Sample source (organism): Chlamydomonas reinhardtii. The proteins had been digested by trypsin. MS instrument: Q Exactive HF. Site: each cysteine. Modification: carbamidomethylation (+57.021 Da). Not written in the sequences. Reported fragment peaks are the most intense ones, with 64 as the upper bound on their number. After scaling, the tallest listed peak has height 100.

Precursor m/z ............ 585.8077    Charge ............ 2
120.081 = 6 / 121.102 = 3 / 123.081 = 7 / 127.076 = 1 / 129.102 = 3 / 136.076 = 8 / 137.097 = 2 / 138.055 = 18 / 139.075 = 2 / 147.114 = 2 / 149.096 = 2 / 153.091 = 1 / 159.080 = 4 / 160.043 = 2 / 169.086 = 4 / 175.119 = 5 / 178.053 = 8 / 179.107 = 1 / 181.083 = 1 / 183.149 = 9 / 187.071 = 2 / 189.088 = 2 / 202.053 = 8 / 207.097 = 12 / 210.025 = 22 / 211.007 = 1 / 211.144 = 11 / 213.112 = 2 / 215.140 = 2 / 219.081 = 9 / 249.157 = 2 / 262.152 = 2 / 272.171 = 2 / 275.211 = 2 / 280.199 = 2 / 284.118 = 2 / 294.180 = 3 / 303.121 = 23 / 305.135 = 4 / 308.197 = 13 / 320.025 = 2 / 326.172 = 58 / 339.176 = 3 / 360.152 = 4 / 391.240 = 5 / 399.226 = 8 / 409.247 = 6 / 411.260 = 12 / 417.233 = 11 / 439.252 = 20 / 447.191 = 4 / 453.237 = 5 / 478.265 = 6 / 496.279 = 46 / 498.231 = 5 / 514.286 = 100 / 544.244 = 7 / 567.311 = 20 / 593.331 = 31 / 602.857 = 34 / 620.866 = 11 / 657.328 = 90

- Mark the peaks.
  207.097,y2 +TS
417.233,y4 +PL
514.286,y5 +P
219.081,b2 +AM(ox)
544.244,b5 +PLD
657.328,b6 +I
189.088,y2-H2O
399.226,y4-H2O
496.279,y5-H2O
593.331,b6-CH4SO
183.149,int(PL-CO)
211.144,int(PL)
215.140,int(LT)
308.197,int(IPP)
326.172,int(PLD)
409.247,int(PPLT)
439.252,int(PLDI)

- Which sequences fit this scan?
  AM(ox)PLDIPPLTS, probability 99%

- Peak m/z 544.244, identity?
  The ion b5 gives the peak at m/z 544.244; it corresponds to the first 5 residues (AMPLD), charge 1+.

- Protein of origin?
  Uncharacterized protein (CHLRE_03g183050v5, A8JH76), residues 97 to 107.

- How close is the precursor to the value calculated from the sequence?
  Against the calculated m/z of 585.8074, the error is +0.5 ppm.